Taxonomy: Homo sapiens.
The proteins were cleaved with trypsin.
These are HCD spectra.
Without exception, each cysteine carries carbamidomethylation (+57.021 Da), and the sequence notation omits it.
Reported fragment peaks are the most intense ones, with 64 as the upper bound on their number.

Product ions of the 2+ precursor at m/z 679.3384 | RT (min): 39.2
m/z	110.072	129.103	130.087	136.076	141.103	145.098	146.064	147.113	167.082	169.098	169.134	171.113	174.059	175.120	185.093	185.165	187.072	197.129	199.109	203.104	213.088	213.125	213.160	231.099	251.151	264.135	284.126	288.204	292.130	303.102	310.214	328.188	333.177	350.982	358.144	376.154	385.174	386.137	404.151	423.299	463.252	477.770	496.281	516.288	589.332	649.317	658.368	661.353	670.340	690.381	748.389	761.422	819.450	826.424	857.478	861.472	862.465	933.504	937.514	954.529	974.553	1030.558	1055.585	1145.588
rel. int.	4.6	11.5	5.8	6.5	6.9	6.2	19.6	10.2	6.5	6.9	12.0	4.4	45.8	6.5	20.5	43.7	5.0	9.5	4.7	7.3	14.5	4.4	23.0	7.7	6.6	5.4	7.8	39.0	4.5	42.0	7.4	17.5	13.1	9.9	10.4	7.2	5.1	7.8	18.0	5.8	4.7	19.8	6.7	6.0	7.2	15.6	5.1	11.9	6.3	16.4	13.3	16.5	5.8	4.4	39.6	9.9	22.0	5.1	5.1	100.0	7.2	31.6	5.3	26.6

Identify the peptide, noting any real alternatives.
(+42.01)-METPPVNTIGEK (99%)

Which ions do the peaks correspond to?
147.113 -> y1 | 333.177 -> y3 | 661.353 -> y6 | 857.478 -> y8 | 954.529 -> y9 | 477.770 -> y9++ | 1055.585 -> y10 | 174.059 -> b1 | 303.102 -> b2 | 404.151 -> b3 | 129.103 -> y1-H2O | 130.087 -> y1-NH3 | 937.514 -> y9-NH3 | 386.137 -> b3-H2O | 146.064 -> a1 | 376.154 -> a3 | 670.340 -> precursor-H2O++ | 169.134 -> PV-CO internal | 171.113 -> IG internal | 187.072 -> GE internal | 197.129 -> PV internal | 199.109 -> TP internal | 203.104 -> ET-CO internal | 213.088 -> ET-H2O internal | 231.099 -> ET internal

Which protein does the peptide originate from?
FK506-binding protein-like (FKBPL, Q9UIM3), residues 1 to 12.

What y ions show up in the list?
y1, y3, y6, y8, y9 and y10.